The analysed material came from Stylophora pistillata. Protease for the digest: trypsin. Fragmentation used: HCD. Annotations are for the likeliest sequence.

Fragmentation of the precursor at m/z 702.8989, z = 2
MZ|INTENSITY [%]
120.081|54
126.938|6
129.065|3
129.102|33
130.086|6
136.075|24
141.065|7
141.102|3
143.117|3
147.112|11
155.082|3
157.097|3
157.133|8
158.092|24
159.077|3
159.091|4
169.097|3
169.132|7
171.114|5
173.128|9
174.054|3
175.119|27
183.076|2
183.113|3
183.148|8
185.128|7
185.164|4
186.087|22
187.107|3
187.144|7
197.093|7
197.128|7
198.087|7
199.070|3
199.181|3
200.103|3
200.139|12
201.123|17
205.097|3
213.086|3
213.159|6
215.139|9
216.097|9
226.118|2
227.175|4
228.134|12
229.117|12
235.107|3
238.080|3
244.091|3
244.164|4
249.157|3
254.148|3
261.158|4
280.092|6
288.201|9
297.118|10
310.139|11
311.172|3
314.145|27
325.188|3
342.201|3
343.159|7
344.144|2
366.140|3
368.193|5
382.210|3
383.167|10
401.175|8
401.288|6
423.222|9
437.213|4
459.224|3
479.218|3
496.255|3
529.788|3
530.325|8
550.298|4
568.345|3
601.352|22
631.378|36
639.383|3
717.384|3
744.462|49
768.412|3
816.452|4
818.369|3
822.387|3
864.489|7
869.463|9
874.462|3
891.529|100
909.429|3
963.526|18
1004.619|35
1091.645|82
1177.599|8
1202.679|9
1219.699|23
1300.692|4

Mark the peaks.
891.529: y7
1091.645: y9
120.081: F immonium
744.462: y6
631.378: y5
1004.619: y8
314.145: b3
175.119: y1
158.092: a2
1219.699: y10
601.352: y10-H2O²⁺
186.087: b2
201.123: internal-SL
297.118: b3-NH3
383.167: b4-H2O
288.201: y2
216.097: internal-QS
1202.679: y10-NH3
173.128: internal-SL-CO
215.139: internal-IT
530.325: y4
401.175: b4
187.144: internal-IT-CO
197.128: internal-IT-H2O
198.087: internal-QS-H2O
401.288: y3
227.175: internal-LL
261.158: internal-LF
200.103: internal-AQ
496.255: b5-H2O
199.181: internal-LL-CO
183.113: internal-SL-H2O

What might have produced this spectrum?
NAQSLFITELLR 0.99

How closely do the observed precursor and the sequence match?
The m/z calculates to 702.8959, so the error is +4.3 ppm.

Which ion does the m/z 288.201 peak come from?
The ion at m/z 288.201 is y2, corresponding to the last 2 residues (LR), charge 1+.